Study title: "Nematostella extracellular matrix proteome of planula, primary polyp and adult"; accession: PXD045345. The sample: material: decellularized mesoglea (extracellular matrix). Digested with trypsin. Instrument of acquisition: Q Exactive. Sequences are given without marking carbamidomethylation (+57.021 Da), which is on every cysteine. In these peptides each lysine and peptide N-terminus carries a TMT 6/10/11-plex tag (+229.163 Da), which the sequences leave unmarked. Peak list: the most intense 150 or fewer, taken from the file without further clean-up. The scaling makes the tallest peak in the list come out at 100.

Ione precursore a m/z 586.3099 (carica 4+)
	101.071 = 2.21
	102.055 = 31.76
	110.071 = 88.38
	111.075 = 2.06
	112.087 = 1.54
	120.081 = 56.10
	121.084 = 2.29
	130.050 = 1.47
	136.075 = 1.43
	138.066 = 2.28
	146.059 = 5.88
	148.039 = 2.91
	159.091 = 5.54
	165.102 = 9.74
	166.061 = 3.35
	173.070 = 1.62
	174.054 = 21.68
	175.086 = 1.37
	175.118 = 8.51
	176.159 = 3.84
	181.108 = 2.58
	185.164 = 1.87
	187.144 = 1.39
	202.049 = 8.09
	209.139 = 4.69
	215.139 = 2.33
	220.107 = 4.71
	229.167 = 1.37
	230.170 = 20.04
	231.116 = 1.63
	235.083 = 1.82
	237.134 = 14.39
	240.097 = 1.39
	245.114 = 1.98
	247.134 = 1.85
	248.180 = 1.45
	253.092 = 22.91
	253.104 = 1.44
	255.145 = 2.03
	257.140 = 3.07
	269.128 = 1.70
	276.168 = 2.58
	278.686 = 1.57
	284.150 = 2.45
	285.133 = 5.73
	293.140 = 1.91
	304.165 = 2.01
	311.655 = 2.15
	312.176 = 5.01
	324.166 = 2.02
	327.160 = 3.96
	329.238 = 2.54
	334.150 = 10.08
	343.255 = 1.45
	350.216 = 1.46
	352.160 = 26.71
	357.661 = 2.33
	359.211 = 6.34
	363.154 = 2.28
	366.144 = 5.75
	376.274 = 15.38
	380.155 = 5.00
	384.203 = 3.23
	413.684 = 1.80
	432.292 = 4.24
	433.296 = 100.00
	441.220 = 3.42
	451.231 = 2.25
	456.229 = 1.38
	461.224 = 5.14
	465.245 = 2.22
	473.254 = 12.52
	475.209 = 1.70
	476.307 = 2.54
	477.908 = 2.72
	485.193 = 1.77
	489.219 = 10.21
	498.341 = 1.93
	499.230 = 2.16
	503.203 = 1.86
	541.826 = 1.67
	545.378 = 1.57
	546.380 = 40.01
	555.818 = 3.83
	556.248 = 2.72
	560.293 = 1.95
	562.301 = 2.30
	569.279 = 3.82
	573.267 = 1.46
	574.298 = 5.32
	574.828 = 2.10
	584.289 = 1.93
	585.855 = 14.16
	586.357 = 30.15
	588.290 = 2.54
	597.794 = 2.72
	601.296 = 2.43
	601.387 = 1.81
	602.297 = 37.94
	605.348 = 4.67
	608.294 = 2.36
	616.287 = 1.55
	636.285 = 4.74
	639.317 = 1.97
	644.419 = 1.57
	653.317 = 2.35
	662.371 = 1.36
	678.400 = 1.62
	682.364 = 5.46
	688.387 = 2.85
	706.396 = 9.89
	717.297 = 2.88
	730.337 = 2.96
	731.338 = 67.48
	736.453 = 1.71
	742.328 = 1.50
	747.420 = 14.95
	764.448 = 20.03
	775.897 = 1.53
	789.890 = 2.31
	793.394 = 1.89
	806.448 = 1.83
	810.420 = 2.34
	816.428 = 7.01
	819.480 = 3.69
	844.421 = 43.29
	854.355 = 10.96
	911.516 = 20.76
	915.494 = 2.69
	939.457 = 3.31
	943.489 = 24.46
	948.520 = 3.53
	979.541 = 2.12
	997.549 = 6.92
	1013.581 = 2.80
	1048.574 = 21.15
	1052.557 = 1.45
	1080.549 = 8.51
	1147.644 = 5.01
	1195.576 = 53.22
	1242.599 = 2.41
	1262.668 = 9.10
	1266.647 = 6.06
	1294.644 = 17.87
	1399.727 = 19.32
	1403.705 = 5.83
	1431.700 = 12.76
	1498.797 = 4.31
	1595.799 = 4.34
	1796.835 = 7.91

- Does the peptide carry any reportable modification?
  Yes, the following: dioxidation on W12.

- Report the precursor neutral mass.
  The value is 2341.210 Da, the product of (m/z − 1.00728) and 4.

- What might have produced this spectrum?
  ENEELVHDVHFW[+31.9898]IGK 90%

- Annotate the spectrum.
  * 102.055 = imm. E
* 110.071 = imm. H
* 111.075 = imm. H iso1
* 120.081 = imm. F
* 121.084 = imm. F iso1
* 159.091 = imm. W
* 209.139 = int. VH-CO
* 230.170 = intact tag
* 237.134 = int. VH
* 253.092 = int. HD
* 257.140 = int. HF-CO
* 285.133 = int. HF
* 350.216 = int. LVH
* 352.160 = int. VHD
* 359.211 = b1
* 366.144 = int. FW[+31.9898]
* 376.274 = y1
* 384.203 = int. VHF
* 433.296 = y2
* 451.231 = int. VHDV
* 456.229 = b2-NH3
* 465.245 = int. LVHD
* 473.254 = b2
* 477.908 = b10+++
* 489.219 = int. HDVH
* 499.230 = int. DVHF
* 503.203 = int. HFW[+31.9898]
* 546.380 = y3
* 574.298 = a3
* 584.289 = b3-H2O
* 602.297 = b3
* 616.287 = int. HFW[+31.9898]I
* 639.317 = b9-NH3++
* 731.338 = b4
* 747.420 = y4-NH3
* 764.448 = y4
* 789.890 = b11++
* 806.448 = y11++
* 816.428 = a5
* 844.421 = b5
* 911.516 = y5
* 915.494 = a6
* 943.489 = b6
* 1048.574 = y6
* 1052.557 = a7
* 1080.549 = b7
* 1147.644 = y7
* 1195.576 = b8
* 1262.668 = y8
* 1266.647 = a9
* 1294.644 = b9
* 1399.727 = y9
* 1403.705 = a10
* 1431.700 = b10
* 1498.797 = y10
* 1796.835 = b12

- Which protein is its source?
  Gelsolin-like domain-containing protein (NEMVEDRAFT_v1g243391, A7S7K4), residues 83 to 97.

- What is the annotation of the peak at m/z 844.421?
  At m/z 844.421: b5, corresponding to the first 5 residues (ENEEL), charge 1+.